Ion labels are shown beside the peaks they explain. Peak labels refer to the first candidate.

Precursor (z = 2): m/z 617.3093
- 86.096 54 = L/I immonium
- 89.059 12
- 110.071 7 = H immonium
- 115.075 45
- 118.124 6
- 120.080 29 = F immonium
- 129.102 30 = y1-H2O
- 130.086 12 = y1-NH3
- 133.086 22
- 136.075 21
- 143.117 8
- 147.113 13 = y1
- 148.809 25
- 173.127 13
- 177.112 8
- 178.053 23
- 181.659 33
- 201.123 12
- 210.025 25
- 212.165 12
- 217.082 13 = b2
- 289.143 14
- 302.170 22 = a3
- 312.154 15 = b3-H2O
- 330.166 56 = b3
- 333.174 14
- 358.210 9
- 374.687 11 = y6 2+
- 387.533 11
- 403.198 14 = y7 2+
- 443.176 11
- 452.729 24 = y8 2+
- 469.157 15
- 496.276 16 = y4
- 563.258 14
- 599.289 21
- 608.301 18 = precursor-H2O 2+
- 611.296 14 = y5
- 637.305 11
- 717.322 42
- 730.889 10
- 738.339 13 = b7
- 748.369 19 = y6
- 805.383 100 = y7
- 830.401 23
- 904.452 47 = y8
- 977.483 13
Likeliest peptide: [Formyl]-STLVGHDTFTK (0.80); else S[Formyl]TLVGHDTFTK (0.05); else something else (0.15)
Protein: Streptavidin (P22629) | Organism: Streptomyces avidinii | Precursor neutral mass: 1232.604 Da

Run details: This sample is of Mus musculus origin. The digestion used trypsin. Tandem mass spectra were obtained on Orbitrap Eclipse by means of HCD fragmentation.